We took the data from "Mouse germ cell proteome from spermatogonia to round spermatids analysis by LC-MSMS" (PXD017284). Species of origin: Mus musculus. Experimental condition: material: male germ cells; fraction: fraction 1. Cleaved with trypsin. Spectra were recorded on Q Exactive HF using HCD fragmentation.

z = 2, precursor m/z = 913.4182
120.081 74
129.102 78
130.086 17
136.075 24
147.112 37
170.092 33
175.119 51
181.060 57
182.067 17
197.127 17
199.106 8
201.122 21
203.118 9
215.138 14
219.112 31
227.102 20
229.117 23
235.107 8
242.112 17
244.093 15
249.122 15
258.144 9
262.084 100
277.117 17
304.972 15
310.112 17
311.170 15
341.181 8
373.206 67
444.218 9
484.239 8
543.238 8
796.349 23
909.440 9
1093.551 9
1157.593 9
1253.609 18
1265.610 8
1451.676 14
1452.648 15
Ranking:
- NM[+15.9949]IDAGDALIYMEPEK - 0.99
Molecular formula: C78H124N18O28S2
Mass error: -3.0 ppm
Share of listed intensity explained: 45%
Fragment assignments: 147.112: y1+ | 373.206: y3+ | 796.349: y6+ | 909.440: y7+ | 1093.551: y9+ | 1265.610: y11+ | 1451.676: y13+ | 262.084: b2+ | 129.102: y1-H2O+ | 130.086: y1-NH3+ | 258.144: y2-H2O+ | 484.239: y4-H2O+ | 311.170: b3-CH4SO+ | 244.093: int(DAG) | 136.075: imm. Y